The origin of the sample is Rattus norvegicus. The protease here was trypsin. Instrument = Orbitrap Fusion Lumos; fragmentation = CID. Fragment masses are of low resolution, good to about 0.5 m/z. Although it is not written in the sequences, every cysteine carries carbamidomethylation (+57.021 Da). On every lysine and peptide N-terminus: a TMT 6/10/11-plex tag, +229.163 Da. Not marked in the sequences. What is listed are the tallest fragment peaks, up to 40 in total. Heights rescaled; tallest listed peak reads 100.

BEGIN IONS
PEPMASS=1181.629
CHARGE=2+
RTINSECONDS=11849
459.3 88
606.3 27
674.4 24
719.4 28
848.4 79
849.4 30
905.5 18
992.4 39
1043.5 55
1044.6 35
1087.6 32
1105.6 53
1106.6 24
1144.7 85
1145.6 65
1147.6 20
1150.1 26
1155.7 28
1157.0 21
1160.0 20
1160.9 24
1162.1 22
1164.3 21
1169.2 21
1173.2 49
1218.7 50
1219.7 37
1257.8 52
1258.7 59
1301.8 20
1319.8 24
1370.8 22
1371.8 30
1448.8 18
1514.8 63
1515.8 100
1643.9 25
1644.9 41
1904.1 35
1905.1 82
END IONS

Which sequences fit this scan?
1) GGDFLEGSIITGAQLSQVNAR (prob. 99%)

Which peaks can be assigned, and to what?
y4+ 459.3; b4+ 606.3; y6+ 674.4; b5+ 719.4; b6+ 848.4; b6+ M+1 849.4; b7+ 905.5; b8+ 992.4; y10+ 1043.5; y10+ M+1 1044.6; b9-H2O+ 1087.6; b9+ 1105.6; b9+ M+1 1106.6; y11+ 1144.7; y11+ M+1 1145.6; b10+ 1218.7; b10+ M+1 1219.7; y12+ 1257.8; b11-H2O+ 1301.8; b11+ 1319.8; y13+ 1370.8; y15+ 1514.8; y16+ 1643.9; y18+ 1904.1